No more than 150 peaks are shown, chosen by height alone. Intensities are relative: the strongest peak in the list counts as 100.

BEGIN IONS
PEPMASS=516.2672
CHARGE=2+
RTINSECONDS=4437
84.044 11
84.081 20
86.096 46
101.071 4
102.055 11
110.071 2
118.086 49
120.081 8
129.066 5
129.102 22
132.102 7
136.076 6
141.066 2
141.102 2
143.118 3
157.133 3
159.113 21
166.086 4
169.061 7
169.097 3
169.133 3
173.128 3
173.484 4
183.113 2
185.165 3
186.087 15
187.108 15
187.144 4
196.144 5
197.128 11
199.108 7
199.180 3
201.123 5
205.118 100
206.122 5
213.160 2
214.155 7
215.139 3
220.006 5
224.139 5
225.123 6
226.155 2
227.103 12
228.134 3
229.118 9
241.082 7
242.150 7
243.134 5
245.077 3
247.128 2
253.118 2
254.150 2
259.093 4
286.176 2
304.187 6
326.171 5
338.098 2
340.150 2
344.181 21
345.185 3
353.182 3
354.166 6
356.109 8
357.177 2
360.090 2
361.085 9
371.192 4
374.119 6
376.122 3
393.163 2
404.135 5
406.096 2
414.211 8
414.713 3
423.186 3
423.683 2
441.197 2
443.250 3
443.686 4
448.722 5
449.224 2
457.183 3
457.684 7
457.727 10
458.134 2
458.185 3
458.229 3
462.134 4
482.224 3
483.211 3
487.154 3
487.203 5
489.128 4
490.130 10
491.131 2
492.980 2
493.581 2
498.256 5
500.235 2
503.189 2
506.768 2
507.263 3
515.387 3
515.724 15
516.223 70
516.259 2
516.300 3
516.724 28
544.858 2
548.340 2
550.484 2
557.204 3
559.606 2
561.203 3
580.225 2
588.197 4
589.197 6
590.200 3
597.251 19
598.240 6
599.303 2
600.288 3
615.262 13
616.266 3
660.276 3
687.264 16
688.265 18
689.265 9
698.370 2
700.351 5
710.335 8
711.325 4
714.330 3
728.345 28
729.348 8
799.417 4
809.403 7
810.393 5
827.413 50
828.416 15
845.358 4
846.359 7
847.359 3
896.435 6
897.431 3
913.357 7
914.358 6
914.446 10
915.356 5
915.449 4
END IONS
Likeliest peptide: QLEEDIVSV, high, 99%
Molecular formula: C44H74N10O18 | Calculated monoisotopic mass: 1030.5183 Da | Cleavages seen: 7 of 8 | Source protein: Tax1-binding protein 1 (TAX1BP1, Q86VP1) | Location: 233-241 | Organism: Homo sapiens | Neutral mass: 1030.520 Da
Assignments: 205.12 -> y2, 827.41 -> b7, 118.09 -> y1, 86.10 -> immonium L/I, 728.35 -> b6, 597.25 -> b5-H2O, 828.42 -> b7 isotope, 187.11 -> y2-H2O, 615.26 -> b5, 102.06 -> immonium E, 84.04 -> immonium E-H2O, 914.45 -> b8, 229.12 -> internal DI, 356.11 -> internal EED-H2O, 710.34 -> b6-H2O, 729.35 -> b6 isotope, 214.16 -> a2, 809.40 -> b7-H2O, 241.08 -> internal EE-H2O, 242.15 -> b2, 598.24 -> b5-NH3, 354.17 -> b3-NH3, 896.44 -> b8-H2O, 225.12 -> b2-NH3, 374.12 -> internal EED, 304.19 -> y3, 206.12 -> y2 isotope, 487.20 -> internal LEED, 201.12 -> internal DI-CO, 700.35 -> a6, 810.39 -> b7-NH3, 243.13 -> internal LE, 224.14 -> b2-H2O, 371.19 -> b3, 259.09 -> internal EE, 915.45 -> b8 isotope, 799.42 -> a7, 711.33 -> b6-NH3, 101.07 -> a1, 215.14 -> internal LE-CO, 185.17 -> internal IV-CO, 482.22 -> b4-H2O, 616.27 -> b5 isotope, 897.43 -> b8-H2O isotope, 245.08 -> internal ED, 507.26 -> p-H2O²⁺, 483.21 -> b4-NH3, 353.18 -> b3-H2O, 213.16 -> internal IV, 286.18 -> y3-H2O, 500.24 -> b4

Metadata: The sample was prepared from Homo sapiens. Sample details: run type: fraction series; strain: SK-N-MC expressing HLA-A*02:01; material: cells; health: Ewing sarcoma; treatment: interferon gamma; dose: 100 IU/mL; time: 24 h; extract: HLA class I peptides (bb7.2 immunoprecipitation); fraction: 9. There was no protease digestion in this experiment. Acquired on Orbitrap Fusion with HCD.